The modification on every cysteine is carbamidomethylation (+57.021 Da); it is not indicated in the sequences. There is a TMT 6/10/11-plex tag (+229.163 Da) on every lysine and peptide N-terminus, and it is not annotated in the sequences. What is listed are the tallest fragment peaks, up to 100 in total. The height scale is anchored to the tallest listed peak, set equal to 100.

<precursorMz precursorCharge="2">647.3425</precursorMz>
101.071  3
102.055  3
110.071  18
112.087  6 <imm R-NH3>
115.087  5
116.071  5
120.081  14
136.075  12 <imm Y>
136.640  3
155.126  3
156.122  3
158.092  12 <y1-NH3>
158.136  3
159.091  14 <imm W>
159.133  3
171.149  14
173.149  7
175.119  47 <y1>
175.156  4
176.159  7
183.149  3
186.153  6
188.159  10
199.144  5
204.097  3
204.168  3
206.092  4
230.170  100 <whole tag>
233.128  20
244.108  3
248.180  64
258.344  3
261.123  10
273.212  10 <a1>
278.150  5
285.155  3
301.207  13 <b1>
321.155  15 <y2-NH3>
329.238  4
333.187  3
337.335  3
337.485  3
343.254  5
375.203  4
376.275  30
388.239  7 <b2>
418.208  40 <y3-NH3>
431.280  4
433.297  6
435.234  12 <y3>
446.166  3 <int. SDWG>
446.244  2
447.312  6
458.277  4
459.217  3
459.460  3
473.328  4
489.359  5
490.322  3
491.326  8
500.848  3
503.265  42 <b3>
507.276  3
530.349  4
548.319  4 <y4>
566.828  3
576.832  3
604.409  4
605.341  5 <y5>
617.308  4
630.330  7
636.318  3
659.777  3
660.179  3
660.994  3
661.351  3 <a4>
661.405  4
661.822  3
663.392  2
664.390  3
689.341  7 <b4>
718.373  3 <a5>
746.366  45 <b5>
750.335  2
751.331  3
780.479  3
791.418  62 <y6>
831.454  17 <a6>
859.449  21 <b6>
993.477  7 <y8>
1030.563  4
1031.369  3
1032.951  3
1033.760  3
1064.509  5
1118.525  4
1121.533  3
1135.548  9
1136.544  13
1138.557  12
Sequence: ASDWGLPYR
How sure: near certain, 99%
PTMs: only the fixed ones; Chemical formula: C57[13C]4H89N14[15N]O16; Monoisotopic mass: 1292.6716 Da; Precursor mass error: -0.9 ppm; Matched intensity: 53%; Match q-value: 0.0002; Protein match: FAT atypical cadherin 1 (Fat1, A0A1L1SQU7); Residues: 541-549; Neutral mass: 1292.670 Da; Residues whose order the peaks leave open: P7-Y8

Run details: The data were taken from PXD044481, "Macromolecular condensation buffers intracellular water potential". The biological material was derived from Mus musculus. Conditions of this sample: material: primary lung fibroblasts; tmt channels: control, hypoosmotic, hyperosmotic, low temperature, high temperature (duplicates) mixed in one run. Peptides were produced with trypsin as the protease. Precursors were fragmented using HCD; instrument: Q Exactive.